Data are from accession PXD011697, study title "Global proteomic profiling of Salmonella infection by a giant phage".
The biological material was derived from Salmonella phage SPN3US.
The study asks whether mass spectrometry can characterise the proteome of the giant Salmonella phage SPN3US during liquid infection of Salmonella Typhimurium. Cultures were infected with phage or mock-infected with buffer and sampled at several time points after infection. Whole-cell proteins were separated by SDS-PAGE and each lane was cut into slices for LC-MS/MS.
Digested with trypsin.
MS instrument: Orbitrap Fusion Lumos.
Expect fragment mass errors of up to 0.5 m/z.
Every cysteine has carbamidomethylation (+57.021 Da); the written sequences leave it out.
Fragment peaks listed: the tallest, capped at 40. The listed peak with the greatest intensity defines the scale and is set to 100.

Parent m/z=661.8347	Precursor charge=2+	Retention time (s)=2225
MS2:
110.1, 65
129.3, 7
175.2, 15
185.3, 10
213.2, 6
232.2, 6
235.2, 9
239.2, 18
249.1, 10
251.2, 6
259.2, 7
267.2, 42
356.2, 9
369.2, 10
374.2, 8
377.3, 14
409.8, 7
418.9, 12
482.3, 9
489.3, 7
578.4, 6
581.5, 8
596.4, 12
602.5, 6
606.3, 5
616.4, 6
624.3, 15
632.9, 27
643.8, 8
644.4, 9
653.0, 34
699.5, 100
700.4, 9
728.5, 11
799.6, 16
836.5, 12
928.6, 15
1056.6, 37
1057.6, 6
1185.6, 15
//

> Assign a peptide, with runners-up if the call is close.
HEQEAFVLHGR
Match probability: 99%
Alternatives: -

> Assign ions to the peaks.
175.2 (y1); 232.2 (y2); 239.2 (a2); 249.1 (b2-18); 267.2 (b2); 369.2 (y3); 377.3 (b3-18); 482.3 (y4); 578.4 (b5-17); 581.5 (y5); 653.0 (parent-18^2); 728.5 (y6); 799.6 (y7); 928.6 (y8); 1056.6 (y9); 1057.6 (y9+i); 1185.6 (y10)

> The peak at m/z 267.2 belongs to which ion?
The peak at m/z 267.2 is b2: the first 2 residues (HE), charge 1+.

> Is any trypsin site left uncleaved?
No, none.

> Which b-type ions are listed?
b2.